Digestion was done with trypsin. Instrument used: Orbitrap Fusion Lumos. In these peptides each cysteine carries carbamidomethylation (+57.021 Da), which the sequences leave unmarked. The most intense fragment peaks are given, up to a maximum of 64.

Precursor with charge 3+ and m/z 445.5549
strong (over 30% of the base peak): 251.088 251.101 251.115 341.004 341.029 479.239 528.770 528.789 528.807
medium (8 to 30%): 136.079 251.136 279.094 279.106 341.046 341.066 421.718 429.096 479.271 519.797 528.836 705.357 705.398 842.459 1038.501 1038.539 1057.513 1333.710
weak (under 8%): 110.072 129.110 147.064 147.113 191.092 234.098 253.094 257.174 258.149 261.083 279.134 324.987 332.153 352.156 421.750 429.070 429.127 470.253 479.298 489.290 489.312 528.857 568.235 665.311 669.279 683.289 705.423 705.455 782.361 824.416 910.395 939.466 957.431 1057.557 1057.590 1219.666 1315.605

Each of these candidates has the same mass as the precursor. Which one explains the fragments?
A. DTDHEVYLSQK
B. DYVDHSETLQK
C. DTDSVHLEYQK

B, DYVDHSETLQK. Number of matched b and y ions: 1 for A, 9 for B and 1 for C.

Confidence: very strong, 99%
Peak annotations: {"110.07": "imm H", "147.11": "y(1)", "251.10": "a(2)", "258.15": "y(2)-NH3", "261.08": "b(2)-H2O", "279.09": "b(2)", "352.16": "int. VDH", "421.72": "y(7)²⁺", "479.24": "y(8)²⁺", "489.31": "y(4)", "528.77": "y(9)²⁺", "705.40": "y(6)", "824.42": "y(7)-H2O", "842.46": "y(7)", "939.47": "y(8)-H2O", "957.43": "y(8)", "1038.54": "y(9)-H2O"}